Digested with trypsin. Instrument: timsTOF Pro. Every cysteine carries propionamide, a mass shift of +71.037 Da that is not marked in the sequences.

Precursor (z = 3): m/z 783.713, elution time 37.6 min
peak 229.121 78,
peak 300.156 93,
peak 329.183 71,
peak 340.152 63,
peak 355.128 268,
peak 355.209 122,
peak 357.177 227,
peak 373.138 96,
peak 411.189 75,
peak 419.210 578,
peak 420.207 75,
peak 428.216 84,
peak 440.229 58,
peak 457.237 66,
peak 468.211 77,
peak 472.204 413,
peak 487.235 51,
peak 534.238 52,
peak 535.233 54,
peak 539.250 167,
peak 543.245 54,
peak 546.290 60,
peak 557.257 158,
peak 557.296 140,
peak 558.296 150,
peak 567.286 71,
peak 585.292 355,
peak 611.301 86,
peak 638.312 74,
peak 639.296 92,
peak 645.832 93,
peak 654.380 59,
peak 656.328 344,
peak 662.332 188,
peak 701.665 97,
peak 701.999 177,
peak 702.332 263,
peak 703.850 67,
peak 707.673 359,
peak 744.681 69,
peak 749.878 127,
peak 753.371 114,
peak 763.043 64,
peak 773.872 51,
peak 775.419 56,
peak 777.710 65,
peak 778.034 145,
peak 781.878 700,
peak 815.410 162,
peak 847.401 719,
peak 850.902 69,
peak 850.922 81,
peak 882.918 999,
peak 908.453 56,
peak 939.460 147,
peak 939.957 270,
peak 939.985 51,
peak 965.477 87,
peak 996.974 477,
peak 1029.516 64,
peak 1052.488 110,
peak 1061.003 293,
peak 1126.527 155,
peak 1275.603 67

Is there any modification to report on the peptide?
Yes; oxidation on M20.

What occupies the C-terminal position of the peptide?
Arginine, symbol R.

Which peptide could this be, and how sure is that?
VEQDLAMGTDAEGEKIKDPM[+15.9949]R
Match probability: 99%

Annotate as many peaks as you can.
229.121	b2
300.156	DLA internal
329.183	a3
340.152	b3-NH3
355.128	EQD-H2O internal
355.209	y3-CH4SO
357.177	b3
373.138	EQD internal
419.210	y3
428.216	QDLA internal
472.204	b4
534.238	y4
557.296	a5
567.286	b5-H2O
585.292	b5
638.312	b6-H2O
639.296	b6-NH3
656.328	b6
662.332	y5
707.673	y19+++
749.878	y14-CH4SO++
753.371	y13++
775.419	y6
777.710	precursor-H2O+++
778.034	precursor-NH3+++
781.878	y14++
847.401	y15++
850.922	y16-CH4SO++
882.918	y16++
908.453	b17++
939.460	y17++
939.957	y17++ isotope
996.974	y18++
1052.488	y19-NH3++
1061.003	y19++